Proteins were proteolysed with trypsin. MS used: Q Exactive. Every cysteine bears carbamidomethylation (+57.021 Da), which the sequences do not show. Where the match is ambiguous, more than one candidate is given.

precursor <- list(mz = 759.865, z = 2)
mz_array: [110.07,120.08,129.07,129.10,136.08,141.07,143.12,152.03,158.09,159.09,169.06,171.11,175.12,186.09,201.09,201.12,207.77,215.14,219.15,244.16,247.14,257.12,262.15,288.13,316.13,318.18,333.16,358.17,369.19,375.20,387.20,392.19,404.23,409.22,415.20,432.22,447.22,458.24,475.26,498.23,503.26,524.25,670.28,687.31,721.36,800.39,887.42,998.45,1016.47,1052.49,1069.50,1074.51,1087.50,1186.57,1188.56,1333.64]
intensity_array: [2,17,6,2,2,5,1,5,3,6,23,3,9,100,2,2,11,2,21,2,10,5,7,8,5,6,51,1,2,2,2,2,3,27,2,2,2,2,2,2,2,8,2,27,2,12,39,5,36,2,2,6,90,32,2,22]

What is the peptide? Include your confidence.
GQFVAESIYDFSR (very strong)

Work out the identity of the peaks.
120.08 imm. F; 136.08 imm. Y; 143.12 int VA-CO; 158.09 a2; 169.06 b2-NH3; 171.11 int VA; 175.12 y1; 186.09 b2; 201.09 int AE; 201.12 int SI; 219.15 int FV-CO; 247.14 int FV; 262.15 y2; 316.13 b3-NH3; 318.18 int FVA; 333.16 b3; 392.19 y3-NH3; 404.23 a4; 409.22 y3; 415.20 b4-NH3; 432.22 b4; 447.22 int FVAE; 503.26 b5; 524.25 y4; 670.28 y5-NH3; 687.31 y5; 800.39 y6; 887.42 y7; 998.45 y8-H2O; 1016.47 y8; 1069.50 y9-H2O; 1087.50 y9; 1186.57 y10; 1333.64 y11